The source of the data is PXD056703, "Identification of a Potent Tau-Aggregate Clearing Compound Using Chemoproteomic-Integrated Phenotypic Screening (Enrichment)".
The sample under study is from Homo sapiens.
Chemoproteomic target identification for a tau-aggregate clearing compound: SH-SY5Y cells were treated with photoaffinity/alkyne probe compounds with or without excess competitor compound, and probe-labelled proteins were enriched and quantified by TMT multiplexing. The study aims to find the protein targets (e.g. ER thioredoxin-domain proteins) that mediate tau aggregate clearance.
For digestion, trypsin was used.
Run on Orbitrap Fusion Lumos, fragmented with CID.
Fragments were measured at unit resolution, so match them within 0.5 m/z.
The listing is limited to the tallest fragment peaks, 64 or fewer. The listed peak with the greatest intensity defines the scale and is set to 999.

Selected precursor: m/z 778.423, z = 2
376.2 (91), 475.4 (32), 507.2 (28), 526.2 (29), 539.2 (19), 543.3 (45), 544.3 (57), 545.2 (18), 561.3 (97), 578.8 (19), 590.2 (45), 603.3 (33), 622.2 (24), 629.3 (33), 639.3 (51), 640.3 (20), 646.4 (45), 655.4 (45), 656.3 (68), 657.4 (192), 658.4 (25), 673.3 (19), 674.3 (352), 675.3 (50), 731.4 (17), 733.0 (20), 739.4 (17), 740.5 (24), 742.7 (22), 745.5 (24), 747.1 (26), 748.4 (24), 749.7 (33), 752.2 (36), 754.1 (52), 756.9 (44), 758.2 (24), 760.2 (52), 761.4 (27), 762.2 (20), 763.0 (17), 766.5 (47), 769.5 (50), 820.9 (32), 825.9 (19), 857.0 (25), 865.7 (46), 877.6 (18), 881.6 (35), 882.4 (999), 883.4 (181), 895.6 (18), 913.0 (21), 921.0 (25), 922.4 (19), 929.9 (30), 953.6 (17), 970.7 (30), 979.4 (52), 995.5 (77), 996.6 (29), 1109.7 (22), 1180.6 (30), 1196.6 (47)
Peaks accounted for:
| m/z | ion |
|---|---|
| 376.2 | y1 |
| 507.2 | y2 |
| 543.3 | b5-H2O |
| 544.3 | b5-NH3 |
| 545.2 | b5-NH3+i |
| 561.3 | b5 |
| 622.2 | y3 |
| 655.4 | y9(2+) |
| 656.3 | b6-H2O |
| 657.4 | b6-NH3 |
| 658.4 | b6-NH3+i |
| 674.3 | b6 |
| 675.3 | b6+i |
| 882.4 | y5 |
| 883.4 | y5+i |
| 995.5 | y6 |
| 996.6 | y6+i |
| 1109.7 | y7 |
| 1180.6 | b10 |
| 1196.6 | y8 |
First choice: VFISNIPYDMK[+229.1629]
Chance of being right: 0.99
Formula: C70[13C]4H115N14[15N]O19S | Bonds covered: 8 of 10 | From protein: Myelin expression factor 2 (MYEF2, Q9P2K5) | Protein's organism: Homo sapiens | Neutral mass: 1554.831 Da